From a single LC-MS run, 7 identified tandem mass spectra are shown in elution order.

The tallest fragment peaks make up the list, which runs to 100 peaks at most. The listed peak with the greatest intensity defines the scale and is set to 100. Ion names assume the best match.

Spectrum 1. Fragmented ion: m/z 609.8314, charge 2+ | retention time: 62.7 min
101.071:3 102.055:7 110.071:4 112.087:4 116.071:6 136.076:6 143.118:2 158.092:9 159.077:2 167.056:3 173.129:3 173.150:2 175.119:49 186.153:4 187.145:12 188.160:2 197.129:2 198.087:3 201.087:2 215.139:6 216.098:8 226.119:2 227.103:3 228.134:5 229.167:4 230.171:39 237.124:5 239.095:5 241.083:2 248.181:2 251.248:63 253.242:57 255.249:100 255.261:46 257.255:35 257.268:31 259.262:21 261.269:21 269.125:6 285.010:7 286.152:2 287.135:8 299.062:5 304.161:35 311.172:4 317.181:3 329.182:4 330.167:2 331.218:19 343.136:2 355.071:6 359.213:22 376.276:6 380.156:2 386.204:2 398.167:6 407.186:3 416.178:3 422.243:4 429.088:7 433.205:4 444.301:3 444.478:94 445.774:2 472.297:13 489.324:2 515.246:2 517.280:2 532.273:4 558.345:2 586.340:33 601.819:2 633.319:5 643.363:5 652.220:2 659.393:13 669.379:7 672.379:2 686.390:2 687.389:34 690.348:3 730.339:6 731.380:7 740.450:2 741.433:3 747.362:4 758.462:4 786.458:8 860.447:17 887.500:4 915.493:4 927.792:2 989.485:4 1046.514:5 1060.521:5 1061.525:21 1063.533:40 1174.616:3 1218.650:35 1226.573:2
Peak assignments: y(1) at 175.12; y(2) at 304.16; y(3) at 433.21; y(4) at 532.27; y(5) at 633.32; y(6) at 747.36; y(7) at 860.45; b(1) at 359.21; b(2) at 472.30; b(3) at 586.34; b(4) at 687.39; b(5) at 786.46; b(6) at 915.49; y(1)-NH3 at 158.09; y(2)-H2O at 286.15; y(2)-NH3 at 287.14; y(3)-NH3 at 416.18; y(4)-NH3 at 515.25; y(6)-NH3 at 730.34; b(4)-H2O at 669.38; a(1) at 331.22; a(2) at 444.30; a(3) at 558.35; a(4) at 659.39; a(5) at 758.46; a(6) at 887.50; p at 1218.65; internal-LNT-H2O at 311.17; internal-LNT at 329.18; internal-TVE at 330.17; immonium E at 102.06; immonium R-NH3 at 112.09; cleaved tag at 230.17
Putative peptide: [TMT6plex]-ELNTVEER - very high, 99%
Modified residues: a TMT 6/10/11-plex tag on the N-terminus; Taxon: Cyprinodon variegatus; Stretches of unproven order: none

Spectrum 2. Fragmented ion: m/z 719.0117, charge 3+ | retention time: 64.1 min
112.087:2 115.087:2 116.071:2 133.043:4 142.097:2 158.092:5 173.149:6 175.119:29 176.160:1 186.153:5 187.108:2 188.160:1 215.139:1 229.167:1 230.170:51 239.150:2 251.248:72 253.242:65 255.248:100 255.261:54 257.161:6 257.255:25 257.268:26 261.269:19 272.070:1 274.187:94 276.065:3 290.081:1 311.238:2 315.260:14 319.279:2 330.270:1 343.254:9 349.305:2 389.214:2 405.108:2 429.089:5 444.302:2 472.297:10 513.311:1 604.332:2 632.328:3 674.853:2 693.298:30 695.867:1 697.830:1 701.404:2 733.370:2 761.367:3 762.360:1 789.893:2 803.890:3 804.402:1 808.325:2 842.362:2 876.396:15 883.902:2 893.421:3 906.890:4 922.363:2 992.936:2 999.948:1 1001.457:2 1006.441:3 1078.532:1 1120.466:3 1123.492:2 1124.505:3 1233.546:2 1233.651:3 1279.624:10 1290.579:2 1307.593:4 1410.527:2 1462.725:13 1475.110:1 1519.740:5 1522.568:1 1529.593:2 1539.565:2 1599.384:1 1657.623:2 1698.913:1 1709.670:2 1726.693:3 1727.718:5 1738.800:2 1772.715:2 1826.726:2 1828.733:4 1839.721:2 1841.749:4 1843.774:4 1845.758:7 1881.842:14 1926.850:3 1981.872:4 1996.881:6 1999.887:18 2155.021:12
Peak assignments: y(1) at 175.12; y(2) at 274.19; y(3) at 389.21; y(6) at 693.30; y(7) at 808.33; y(8) at 922.36; y(9) at 1279.62; y(10)^2+ at 697.83; y(11)^2+ at 762.36; y(12)^2+ at 842.36; y(13)^2+ at 906.89; b(1) at 343.25; b(2) at 472.30; b(3) at 632.33; b(4) at 761.37; b(5) at 876.40; b(6) at 1233.65; b(8) at 1462.73; b(9) at 1519.74; b(10)^2+ at 803.89; b(11)^2+ at 883.90; b(12) at 1881.84; y(1)-NH3 at 158.09; y(2)-NH3 at 257.16; a(1) at 315.26; a(2) at 444.30; a(3) at 604.33; a(4) at 733.37; p at 2155.02; internal-C[Carbamidomethyl]ED at 405.11; immonium R-NH3 at 112.09; immonium C(cam) at 133.04; cleaved tag at 230.17
Putative peptide: [TMT6plex]-IEC[Carbamidomethyl]EDK[TMT6plex]NDGSC[Carbamidomethyl]DVR - very high, 99%
Modified residues: a TMT 6/10/11-plex tag on the N-terminus, carbamidomethylation on C3, a TMT 6/10/11-plex tag on K6 and carbamidomethylation on C11; Taxon: Cyprinodon variegatus; Stretches of unproven order: none

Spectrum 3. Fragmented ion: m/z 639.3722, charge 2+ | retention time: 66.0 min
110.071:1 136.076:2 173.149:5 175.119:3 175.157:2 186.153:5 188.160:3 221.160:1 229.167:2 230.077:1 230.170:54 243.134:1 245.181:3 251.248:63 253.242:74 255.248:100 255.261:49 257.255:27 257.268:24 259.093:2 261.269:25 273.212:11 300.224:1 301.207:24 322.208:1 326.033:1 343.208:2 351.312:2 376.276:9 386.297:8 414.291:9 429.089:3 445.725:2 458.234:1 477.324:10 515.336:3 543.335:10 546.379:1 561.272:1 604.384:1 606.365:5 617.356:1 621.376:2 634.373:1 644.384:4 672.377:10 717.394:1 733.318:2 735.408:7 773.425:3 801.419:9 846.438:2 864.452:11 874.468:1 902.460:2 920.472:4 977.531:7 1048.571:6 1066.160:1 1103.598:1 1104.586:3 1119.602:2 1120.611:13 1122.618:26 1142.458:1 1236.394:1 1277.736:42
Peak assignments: y(1) at 376.28; y(2) at 477.32; y(3) at 606.37; y(4) at 735.41; y(5) at 864.45; y(6) at 977.53; b(1) at 301.21; b(2) at 414.29; b(3) at 543.34; b(4) at 672.38; b(5) at 801.42; b(6) at 902.46; y(4)-H2O at 717.39; y(5)-H2O at 846.44; a(1) at 273.21; a(2) at 386.30; a(3) at 515.34; a(4) at 644.38; a(5) at 773.43; a(6) at 874.47; p at 1277.74; cleaved tag at 230.17
Putative peptide: [TMT6plex]-AIEEETK[TMT6plex] - very high, 99%
Modified residues: a TMT 6/10/11-plex tag on the N-terminus and a TMT 6/10/11-plex tag on K7; Taxon: Cyprinodon variegatus; Stretches of unproven order: none

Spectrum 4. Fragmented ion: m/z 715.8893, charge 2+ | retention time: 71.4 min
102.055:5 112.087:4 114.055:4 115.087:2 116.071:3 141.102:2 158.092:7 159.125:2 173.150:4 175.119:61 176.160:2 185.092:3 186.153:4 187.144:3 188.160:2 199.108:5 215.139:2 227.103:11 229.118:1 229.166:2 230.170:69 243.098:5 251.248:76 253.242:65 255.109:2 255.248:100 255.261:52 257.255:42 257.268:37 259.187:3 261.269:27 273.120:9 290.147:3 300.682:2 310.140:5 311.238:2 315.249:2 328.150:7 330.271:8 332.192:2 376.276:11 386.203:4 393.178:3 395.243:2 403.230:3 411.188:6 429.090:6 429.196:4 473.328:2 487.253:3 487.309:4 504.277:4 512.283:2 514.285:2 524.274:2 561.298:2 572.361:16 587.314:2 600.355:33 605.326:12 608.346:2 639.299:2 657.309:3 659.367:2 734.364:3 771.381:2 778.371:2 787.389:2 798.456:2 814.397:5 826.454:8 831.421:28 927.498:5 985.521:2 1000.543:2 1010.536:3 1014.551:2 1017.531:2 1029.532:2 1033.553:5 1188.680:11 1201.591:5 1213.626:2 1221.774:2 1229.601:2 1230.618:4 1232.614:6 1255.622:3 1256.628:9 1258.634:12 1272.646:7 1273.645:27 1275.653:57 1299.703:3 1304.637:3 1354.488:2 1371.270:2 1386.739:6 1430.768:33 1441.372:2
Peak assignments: y(1) at 175.12; y(2) at 290.15; y(3) at 403.23; y(4) at 504.28; y(5) at 605.33; y(6) at 734.36; y(7) at 831.42; y(8) at 1188.68; y(9)^2+ at 659.37; b(1) at 114.06; b(2) at 243.10; b(3) at 600.36; b(5) at 826.45; b(6) at 927.50; y(1)-NH3 at 158.09; y(2)-NH3 at 273.12; y(3)-NH3 at 386.20; y(4)-NH3 at 487.25; y(5)-H2O at 587.31; y(7)-NH3 at 814.40; y(9)-H2O at 1299.70; b(7)-H2O at 1010.54; a(3) at 572.36; a(5) at 798.46; p at 1430.77; internal-PET-H2O at 310.14; internal-PET at 328.15; internal-PETT at 429.20; internal-PETTLD at 657.31; immonium E at 102.06; immonium R-NH3 at 112.09; cleaved tag at 230.17
Putative peptide: [Acetyl]-AEK[TMT6plex]PETTLDR - very high, 99%
Modified residues: acetylation on the N-terminus and a TMT 6/10/11-plex tag on K3; Taxon: Cyprinodon variegatus; Stretches of unproven order: none

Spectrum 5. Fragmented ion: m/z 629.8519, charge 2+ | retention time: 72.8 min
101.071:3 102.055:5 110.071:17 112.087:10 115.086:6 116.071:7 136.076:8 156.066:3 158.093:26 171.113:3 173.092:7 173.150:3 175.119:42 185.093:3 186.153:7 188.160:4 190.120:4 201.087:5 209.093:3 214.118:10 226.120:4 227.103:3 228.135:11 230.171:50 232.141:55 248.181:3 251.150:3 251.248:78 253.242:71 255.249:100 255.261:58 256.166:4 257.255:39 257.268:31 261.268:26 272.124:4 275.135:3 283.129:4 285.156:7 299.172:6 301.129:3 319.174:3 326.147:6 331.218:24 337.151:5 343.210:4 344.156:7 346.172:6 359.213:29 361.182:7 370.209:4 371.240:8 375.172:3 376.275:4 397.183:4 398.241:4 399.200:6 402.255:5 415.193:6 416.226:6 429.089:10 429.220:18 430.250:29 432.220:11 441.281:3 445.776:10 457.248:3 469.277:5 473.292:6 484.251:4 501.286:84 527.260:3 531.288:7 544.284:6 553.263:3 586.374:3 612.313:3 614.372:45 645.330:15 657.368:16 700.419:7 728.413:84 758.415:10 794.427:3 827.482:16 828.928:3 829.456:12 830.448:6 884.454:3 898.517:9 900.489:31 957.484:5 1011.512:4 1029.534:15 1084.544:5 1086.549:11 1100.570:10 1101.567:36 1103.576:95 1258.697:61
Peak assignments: y(1) at 175.12; y(2) at 232.14; y(3) at 361.18; y(4) at 432.22; y(5) at 531.29; y(6) at 645.33; y(7) at 758.42; y(8) at 829.46; y(9) at 900.49; b(1) at 359.21; b(2) at 430.25; b(3) at 501.29; b(4) at 614.37; b(5) at 728.41; b(6) at 827.48; b(7) at 898.52; y(1)-NH3 at 158.09; y(3)-NH3 at 344.16; y(4)-NH3 at 415.19; a(1) at 331.22; a(2) at 402.26; a(3) at 473.29; a(4) at 586.37; a(5) at 700.42; p at 1258.70; internal-AAI at 256.17; internal-NVA at 285.16; internal-AIN at 299.17; internal-AAIN at 370.21; internal-AINV at 398.24; immonium E at 102.06; immonium R-NH3 at 112.09; cleaved tag at 230.17
Putative peptide: [TMT6plex]-EAAINVAEGR - very high, 99%
Modified residues: a TMT 6/10/11-plex tag on the N-terminus; Taxon: Cyprinodon variegatus; Stretches of unproven order: none

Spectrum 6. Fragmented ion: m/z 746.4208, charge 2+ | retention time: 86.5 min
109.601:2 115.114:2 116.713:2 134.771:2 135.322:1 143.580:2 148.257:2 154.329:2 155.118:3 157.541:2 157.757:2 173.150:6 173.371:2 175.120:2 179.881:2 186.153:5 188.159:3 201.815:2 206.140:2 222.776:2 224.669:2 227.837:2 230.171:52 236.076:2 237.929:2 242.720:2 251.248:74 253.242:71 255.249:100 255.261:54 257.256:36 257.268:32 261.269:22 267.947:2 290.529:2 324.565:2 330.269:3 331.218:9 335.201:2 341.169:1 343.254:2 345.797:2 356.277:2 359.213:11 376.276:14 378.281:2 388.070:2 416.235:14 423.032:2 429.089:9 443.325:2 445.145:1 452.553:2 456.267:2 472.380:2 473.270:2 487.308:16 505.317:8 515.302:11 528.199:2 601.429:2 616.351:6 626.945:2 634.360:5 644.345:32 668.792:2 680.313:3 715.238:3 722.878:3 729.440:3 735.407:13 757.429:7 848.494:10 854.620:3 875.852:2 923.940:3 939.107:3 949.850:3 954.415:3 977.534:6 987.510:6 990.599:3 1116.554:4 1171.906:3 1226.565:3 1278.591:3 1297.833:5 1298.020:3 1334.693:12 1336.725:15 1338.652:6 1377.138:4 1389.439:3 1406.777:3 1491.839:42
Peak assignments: y(1) at 376.28; y(2) at 505.32; y(3) at 634.36; y(4) at 735.41; y(5) at 848.49; y(6) at 977.53; b(1) at 359.21; b(2) at 416.24; b(3) at 515.30; b(4) at 644.35; b(5) at 757.43; b(7) at 987.51; b(8) at 1116.55; y(3)-H2O at 616.35; a(1) at 331.22; a(3) at 487.31; cleaved tag at 230.17
Putative peptide: [TMT6plex]-EGVELTEEK[TMT6plex] - very high, 99%
Modified residues: a TMT 6/10/11-plex tag on the N-terminus and a TMT 6/10/11-plex tag on K9; Stretches of unproven order: none

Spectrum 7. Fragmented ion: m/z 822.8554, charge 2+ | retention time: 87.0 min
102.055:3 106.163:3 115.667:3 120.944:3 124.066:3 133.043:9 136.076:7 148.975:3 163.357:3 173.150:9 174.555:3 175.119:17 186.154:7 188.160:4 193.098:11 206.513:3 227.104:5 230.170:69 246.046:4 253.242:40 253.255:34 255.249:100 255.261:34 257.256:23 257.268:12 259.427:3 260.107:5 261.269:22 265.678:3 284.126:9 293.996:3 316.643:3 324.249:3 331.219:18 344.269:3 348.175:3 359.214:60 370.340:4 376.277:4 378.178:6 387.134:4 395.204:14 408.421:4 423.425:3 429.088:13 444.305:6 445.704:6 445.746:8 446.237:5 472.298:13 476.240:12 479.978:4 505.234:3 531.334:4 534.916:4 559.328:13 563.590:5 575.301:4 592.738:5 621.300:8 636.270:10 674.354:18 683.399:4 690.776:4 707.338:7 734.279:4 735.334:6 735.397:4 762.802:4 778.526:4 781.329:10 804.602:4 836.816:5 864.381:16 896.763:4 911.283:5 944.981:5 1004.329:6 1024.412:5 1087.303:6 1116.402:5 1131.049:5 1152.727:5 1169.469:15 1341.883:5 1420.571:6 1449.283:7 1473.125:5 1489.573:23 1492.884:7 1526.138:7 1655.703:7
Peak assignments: y(1) at 175.12; y(3) at 395.20; y(5) at 621.30; y(6) at 781.33; y(9) at 1169.47; b(2) at 476.24; b(3) at 636.27; b(4) at 735.33; b(5) at 864.38; b(6) at 1024.41; y(3)-NH3 at 378.18; a(4) at 707.34; immonium E at 102.06; immonium C(cam) at 133.04; immonium Y at 136.08; cleaved tag at 230.17
Putative peptide: [TMT6plex]-MDC[Carbamidomethyl]VEC[Carbamidomethyl]PEGYR - high, 90%
Modified residues: a TMT 6/10/11-plex tag on the N-terminus, carbamidomethylation on C3 and carbamidomethylation on C6; Taxon: Cyprinodon variegatus; Stretches of unproven order: M1-D2, P7-E8, G9-Y10

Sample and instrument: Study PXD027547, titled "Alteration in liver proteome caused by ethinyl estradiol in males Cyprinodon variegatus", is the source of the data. The sample was prepared from Cyprinodon variegatus. Sample details: run type: fraction series; material: liver; sex: male; TMT mix: 5 ethinyl estradiol 100 ng/L pools and 5 solvent control (DMSO) pools; time: 7 days exposure. Cleavage enzyme: trypsin. Spectra were acquired on LTQ Orbitrap Elite.